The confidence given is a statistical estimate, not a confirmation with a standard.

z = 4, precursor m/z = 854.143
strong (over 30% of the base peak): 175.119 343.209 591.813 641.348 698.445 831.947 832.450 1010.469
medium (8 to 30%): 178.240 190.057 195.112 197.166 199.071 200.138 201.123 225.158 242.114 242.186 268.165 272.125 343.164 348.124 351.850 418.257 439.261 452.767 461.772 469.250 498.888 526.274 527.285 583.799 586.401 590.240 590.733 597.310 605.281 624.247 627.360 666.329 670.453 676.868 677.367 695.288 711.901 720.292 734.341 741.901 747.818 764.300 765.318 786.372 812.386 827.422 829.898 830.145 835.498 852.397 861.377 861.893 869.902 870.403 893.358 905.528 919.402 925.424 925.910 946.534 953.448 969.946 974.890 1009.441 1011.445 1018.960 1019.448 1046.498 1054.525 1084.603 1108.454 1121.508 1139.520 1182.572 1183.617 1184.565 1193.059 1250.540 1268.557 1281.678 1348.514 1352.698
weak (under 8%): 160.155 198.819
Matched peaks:
mz,ion
175.119,y1 +R
343.209,y3 +PA
624.247,y6 +GGS[Phospho]
695.288,y7 +A
242.186,b2 +KL
698.445,b6
835.498,b7 +H
418.257,b7++
461.772,b8++ +S
527.285,b9++ +M
591.813,b10++ +E
1281.678,b11 +V
641.348,b11++
676.868,b12++ +A
1183.617,b22++
469.250,y5-H3PO4
526.274,y6-H3PO4
597.310,y7-H3PO4
764.300,y8-H3PO4
893.358,y9-H3PO4
1108.454,y12-H3PO4
747.818,y15-H3PO4++
861.377,y18-H3PO4++
225.158,b2-NH3
452.767,b8-H2O++
670.453,a6
348.124,internal SME
677.367,b12++ 13C
Candidate: KLETLLHSMEVAQNGVAKEEGTGES[Phospho]AGGS[Phospho]PAR
Confidence in the match: probable, 90%
Next best: KLETLLHSMEVAQNGVAKEEGT[Phospho]GESAGGS[Phospho]PAR [unlikely, 5%]
The peaks do not settle the modification site.
Modifications: phosphorylation on S25 and phosphorylation on S29; Elemental formula: C135H227N41O56P2S; Monoisotopic mass: 3412.5371 Da; Protein: Syntaphilin (Snph, Q80U23); Protein positions: 176-207; Order taken from the database: K1-L2, E3-L6, Q13-T22, G23-S25, G27-S29, P30-A31

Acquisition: The biological source of the sample is Mus musculus. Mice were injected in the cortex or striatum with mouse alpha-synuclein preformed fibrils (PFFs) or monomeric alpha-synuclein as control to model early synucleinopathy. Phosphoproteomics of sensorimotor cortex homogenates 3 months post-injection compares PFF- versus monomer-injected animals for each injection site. Sample conditions: strain: C57; material: sensorimotor cortex homogenate; treatment: alpha-synuclein preformed fibrils; time: 3 months post-injection; extract: phosphopeptide enrichment (PolyMAC). For digestion, trypsin was used. Fragment spectra were generated by HCD and measured on Orbitrap Fusion Lumos.